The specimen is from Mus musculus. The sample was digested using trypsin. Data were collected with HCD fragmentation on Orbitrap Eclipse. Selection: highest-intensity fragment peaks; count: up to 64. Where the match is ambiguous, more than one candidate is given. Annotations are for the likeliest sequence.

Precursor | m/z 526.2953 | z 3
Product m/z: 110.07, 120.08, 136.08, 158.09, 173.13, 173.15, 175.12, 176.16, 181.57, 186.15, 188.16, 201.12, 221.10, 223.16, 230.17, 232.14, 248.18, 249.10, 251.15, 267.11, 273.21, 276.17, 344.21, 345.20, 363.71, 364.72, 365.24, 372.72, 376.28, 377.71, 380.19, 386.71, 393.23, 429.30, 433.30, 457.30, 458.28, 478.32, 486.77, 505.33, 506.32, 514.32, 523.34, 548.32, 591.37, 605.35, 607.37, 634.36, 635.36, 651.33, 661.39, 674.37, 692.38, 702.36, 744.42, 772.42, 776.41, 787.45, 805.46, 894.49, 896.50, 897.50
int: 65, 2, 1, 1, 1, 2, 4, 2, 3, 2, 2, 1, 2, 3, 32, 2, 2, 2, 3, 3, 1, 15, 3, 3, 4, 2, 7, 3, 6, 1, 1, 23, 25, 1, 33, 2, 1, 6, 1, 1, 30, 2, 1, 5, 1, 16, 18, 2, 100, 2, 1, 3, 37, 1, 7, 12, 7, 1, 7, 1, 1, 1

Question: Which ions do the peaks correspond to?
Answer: 635.36 = b3 | 110.07 = imm(H) | 692.38 = y5 | 433.30 = y2 | 230.17 = whole tag | 506.32 = b2 | 393.23 = b1 | 386.71 = b4 2+ | 607.37 = a3 | 605.35 = y4 | 772.42 = b4 | 744.42 = a4 | 805.46 = y6 | 365.24 = a1 | 376.28 = y1 | 478.32 = a2 | 548.32 = y3 | 267.11 = int EH | 674.37 = y5-H2O | 223.16 = int HL-CO | 251.15 = int HL | 249.10 = int EH-H2O | 377.71 = b4-H2O 2+ | 486.77 = b6 2+ | 201.12 = int LS | 173.13 = int LS-CO | 787.45 = y6-H2O | 380.19 = int LEH | 136.08 = imm(Y)

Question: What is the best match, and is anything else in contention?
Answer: [TMT6plex]-YLEHLSGDGK[TMT6plex]
How sure: 0.99

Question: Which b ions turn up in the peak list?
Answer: b1, b2, b3, b4 and b6.

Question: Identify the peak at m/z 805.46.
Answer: The signal at m/z 805.46 is annotated y6: the last 6 residues (LSGDGK), charge 1+.

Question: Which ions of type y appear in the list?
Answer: y1, y2, y3, y4, y5 and y6.

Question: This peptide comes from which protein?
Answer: ATP-dependent 6-phosphofructokinase, platelet type (Pfkp, Q9WUA3), residues 15 to 24.